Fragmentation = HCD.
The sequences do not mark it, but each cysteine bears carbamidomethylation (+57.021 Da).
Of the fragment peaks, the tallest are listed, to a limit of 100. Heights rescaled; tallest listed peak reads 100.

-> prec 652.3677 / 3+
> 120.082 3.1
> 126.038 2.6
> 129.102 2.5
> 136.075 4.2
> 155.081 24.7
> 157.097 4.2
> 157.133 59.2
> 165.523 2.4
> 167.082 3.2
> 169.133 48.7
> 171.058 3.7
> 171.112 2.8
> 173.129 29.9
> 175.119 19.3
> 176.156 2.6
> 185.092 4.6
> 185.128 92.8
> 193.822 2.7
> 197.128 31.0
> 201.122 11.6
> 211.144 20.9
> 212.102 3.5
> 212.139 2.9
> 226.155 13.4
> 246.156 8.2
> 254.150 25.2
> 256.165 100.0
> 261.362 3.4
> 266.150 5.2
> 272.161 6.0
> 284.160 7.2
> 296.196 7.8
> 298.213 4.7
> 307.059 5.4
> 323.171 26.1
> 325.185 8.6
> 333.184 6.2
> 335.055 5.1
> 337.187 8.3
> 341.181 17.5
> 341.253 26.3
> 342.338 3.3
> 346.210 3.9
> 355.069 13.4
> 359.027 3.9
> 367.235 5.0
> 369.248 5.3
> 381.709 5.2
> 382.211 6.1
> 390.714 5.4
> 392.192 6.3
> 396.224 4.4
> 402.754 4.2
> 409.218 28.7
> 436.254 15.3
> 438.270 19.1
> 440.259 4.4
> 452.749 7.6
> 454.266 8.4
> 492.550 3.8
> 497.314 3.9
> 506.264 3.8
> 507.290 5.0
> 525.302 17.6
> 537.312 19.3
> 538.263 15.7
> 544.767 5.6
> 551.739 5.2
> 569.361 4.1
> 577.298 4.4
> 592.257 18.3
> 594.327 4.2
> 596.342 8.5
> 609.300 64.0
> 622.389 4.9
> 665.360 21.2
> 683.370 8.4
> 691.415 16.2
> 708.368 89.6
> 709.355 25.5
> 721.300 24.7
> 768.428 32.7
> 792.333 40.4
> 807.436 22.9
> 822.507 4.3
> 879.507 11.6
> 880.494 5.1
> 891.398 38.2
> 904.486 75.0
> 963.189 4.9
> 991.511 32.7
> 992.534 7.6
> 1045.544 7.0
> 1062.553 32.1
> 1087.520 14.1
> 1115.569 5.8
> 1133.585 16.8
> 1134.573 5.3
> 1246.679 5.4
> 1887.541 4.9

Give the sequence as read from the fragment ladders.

Precursor (3+) at m/z 652.3677: neutral mass 1954.081 Da.

y ladder as read from the C-terminus, with water plus a proton (19.018) as the base:
y1 175.119: +156.101 = R
y2 246.156: +71.037 = A
y3 409.218: +163.062 = Y
y4 538.263: +129.045 = E
y5 609.300: +71.037 = A
y6 708.368: +99.068 = V
y7 807.436: +99.068 = V
y8 904.486: +97.050 = P
y9 991.511: +87.025 = S
y10 1062.553: +71.042 = A
y11 1133.585: +71.032 = A
y12 1246.679: +113.094 = L/I
The gap from the last y ion to the whole peptide (MH+) is 708.41, which corresponds to a stretch that the mass alone does not identify

b ions: N-terminus first, starting mass one proton (1.007):
b2 185.128: +184.121 = a gap (could be A + L/I, in either order)
b3 256.165: +71.037 = A
b4 369.248: +113.083 = L/I
b(n) 622.389: +253.141 = a gap (could be P + R, in either order)
b(n) 822.507: +200.118 = a gap (could be L/I + S, or T + V, in either order)

b 622.389 plus y 1246.679 differs from the neutral mass plus two protons by 87.03 = S

From these steps alone: (184.121 Da)AL(253.141 Da)SLAASPVVAEYAR. Read L as L or I.

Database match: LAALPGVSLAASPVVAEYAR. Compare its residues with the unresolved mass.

184.121 Da is LA, whose residues add up to 184.121.
253.141 Da is PGV, whose residues add up to 253.143.
Total: 1954.089 Da calculated, 1954.081 Da from the precursor.

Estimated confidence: very strong, 99%
Identified fragments:
129.102  internal GV-28
136.075  Y immonium
155.081  internal PG
157.097  internal GV
157.133  a2
167.082  internal SP-18
169.133  internal PV-28
171.112  internal VA
173.129  internal SL-28
175.119  y1
185.092  internal SP
185.128  b2
197.128  internal PV
201.122  internal SL
211.144  internal LP
246.156  y2
254.150  internal PGV
256.165  b3
266.150  internal SPV-18
272.161  internal SLA
284.160  internal SPV
296.196  internal PVV
341.181  internal PGVS
341.253  a4
367.235  internal LPGV
369.248  b4
392.192  y3-17
409.218  y3
452.749  y8(2+)
454.266  internal PGVSL
525.302  internal PGVSLA
538.263  y4
609.300  y5
622.389  b7
691.415  b8-18
708.368  y6
807.436  y7
822.507  b9
904.486  y8
991.511  y9
1062.553  y10
1115.569  y11-18
1133.585  y11
1246.679  y12